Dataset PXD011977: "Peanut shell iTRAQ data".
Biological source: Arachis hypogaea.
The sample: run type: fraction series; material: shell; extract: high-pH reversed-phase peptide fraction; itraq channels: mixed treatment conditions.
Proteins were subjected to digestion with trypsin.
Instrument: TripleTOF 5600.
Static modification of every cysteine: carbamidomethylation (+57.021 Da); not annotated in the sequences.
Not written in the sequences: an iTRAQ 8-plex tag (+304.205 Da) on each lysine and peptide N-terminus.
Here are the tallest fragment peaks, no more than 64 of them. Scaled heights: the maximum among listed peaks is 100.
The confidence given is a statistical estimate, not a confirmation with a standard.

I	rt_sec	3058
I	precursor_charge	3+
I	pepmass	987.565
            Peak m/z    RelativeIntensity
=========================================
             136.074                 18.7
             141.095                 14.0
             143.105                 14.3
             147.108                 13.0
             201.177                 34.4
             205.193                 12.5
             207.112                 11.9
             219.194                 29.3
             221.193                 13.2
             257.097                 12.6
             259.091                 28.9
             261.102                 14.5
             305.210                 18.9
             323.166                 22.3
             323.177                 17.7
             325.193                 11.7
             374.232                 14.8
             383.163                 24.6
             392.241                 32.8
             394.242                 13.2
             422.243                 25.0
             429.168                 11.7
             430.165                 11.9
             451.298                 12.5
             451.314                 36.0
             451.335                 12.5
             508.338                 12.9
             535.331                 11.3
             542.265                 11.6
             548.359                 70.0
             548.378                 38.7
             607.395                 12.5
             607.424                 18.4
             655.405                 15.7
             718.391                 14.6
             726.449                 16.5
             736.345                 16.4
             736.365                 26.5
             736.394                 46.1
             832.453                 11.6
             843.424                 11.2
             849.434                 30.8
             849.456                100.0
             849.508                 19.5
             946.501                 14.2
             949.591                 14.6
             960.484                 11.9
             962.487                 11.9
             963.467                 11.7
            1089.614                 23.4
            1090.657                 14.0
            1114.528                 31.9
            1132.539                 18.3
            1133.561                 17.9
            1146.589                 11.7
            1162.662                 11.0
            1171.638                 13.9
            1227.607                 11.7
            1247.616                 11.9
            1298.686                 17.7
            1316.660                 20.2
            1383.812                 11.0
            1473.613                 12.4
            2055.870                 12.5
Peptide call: TSQDIPPQVIQTLAQSASLAGVK
P(correct): 0.90
PTMs: only the fixed ones; Bonds covered: 7 of 22; Protein's organism: Arachis hypogaea; Neutral mass: 2959.673 Da; Residues the ladder does not order: T1-D4, P7-Q8, V9-S16, A17-A20, G21-V22
Identified fragments: 305.21 is tag ion; 451.31 is y1; 607.40 is y3; 736.37 is b4; 849.46 is b5; 946.50 is b6; 949.59 is y7; 1171.64 is b8